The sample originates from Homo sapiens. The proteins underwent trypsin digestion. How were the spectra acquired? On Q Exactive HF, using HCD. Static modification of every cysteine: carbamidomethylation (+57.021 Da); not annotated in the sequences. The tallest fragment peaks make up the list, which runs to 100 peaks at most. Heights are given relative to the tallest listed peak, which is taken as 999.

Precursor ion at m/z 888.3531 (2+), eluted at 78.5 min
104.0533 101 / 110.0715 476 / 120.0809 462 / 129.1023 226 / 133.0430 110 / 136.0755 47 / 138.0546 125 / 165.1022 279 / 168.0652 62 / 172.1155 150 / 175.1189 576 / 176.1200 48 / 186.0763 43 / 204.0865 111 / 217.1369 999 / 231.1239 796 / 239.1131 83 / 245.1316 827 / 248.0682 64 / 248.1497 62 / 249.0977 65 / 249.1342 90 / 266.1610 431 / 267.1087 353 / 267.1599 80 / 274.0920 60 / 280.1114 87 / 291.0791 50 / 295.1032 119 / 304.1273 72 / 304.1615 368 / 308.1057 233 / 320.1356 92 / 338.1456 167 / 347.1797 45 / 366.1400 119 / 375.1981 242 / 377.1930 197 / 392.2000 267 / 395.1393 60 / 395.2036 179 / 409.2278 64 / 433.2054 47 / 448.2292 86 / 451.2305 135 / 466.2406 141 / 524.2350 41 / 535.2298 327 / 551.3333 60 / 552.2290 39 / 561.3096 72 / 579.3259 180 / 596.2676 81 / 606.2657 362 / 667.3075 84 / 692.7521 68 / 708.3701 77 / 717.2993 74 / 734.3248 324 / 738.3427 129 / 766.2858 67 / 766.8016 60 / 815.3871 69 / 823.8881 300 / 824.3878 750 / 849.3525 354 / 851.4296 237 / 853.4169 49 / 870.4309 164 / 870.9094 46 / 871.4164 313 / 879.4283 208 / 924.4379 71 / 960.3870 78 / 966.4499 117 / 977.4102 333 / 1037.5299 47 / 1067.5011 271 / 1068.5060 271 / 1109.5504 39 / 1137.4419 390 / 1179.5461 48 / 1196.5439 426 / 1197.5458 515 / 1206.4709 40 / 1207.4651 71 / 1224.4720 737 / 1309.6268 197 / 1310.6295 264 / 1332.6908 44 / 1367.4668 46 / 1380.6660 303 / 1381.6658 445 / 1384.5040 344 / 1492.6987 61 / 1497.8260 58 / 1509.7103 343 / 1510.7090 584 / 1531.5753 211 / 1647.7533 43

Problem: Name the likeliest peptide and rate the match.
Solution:
* MLFCSCQDQACAER (99%)

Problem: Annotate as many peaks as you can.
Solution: 104.0533 [imm(M)], 120.0809 [imm(F)], 133.0430 [imm(C(cam))], 175.1189 [y1+], 176.1200 [y1+ isotope], 217.1369 [a2+], 245.1316 [b2+], 304.1615 [y2+], 375.1981 [y3+], 392.2000 [b3+], 395.1393 [internal FCS], 524.2350 [a4+], 535.2298 [y4+], 552.2290 [b4+], 606.2657 [y5+], 692.7521 [y11++], 717.2993 [y6-NH3+], 734.3248 [y6+], 766.2858 [y12++], 849.3525 [y7+], 960.3870 [y8-NH3+], 977.4102 [y8+], 1137.4419 [y9+], 1206.4709 [y10-H2O+], 1224.4720 [y10+], 1367.4668 [y11-NH3+], 1384.5040 [y11+], 1531.5753 [y12+]
Looks chimeric with: KHEAIETDIAAYEER (2+, m/z 887.94): 266.1610 [b2+], 395.2036 [b3+], 433.2054 [y3+], 466.2406 [b4+], 579.3259 [b5+], 596.2676 [y4+], 667.3075 [y5+], 708.3701 [b6+], 738.3427 [y6+], 851.4296 [y7+], 924.4379 [b8+], 966.4499 [y8+], 1037.5299 [b9+], 1067.5011 [y9+], 1196.5439 [y10+], 1309.6268 [y11+], 1380.6660 [y12+], 1509.7103 [y13+]